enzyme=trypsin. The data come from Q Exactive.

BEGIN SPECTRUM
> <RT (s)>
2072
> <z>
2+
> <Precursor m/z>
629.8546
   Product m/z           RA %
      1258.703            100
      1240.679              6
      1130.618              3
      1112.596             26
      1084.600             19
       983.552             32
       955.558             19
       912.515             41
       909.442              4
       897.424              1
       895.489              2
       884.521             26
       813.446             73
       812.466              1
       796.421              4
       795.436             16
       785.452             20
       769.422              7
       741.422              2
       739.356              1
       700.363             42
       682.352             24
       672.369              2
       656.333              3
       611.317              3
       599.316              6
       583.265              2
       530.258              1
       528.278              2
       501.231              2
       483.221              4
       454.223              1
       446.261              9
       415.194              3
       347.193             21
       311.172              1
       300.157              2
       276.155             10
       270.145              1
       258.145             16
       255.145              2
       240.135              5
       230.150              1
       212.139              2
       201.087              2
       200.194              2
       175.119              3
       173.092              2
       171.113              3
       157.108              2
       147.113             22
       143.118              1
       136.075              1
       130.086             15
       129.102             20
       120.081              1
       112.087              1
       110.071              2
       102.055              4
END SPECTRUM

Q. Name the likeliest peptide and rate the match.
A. REELATIVAEK
How sure: almost certain, 99%
Alternative assignments: none close

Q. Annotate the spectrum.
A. y1 147.113 | y2 276.155 | y3 347.193 | y4 446.261 | b3 415.194 | b4 528.278 | b5 599.316 | b6 700.363 | b7 813.446 | b8 912.515 | b9 983.552 | b10 1112.596 | y1-H2O 129.102 | y1-NH3 130.086 | y2-H2O 258.145 | b6-H2O 682.352 | b7-H2O 795.436 | b7-NH3 796.421 | b8-NH3 895.489 | a6 672.369 | a7 785.452 | a8 884.521 | a9 955.558 | a10 1084.600 | parent 1258.703 | internal VA-CO 143.118 | internal VA 171.113 | internal AT 173.092 | internal AE 201.087 | internal VAE 300.157 | Imm-E 102.055 | Imm-R-NH3 112.087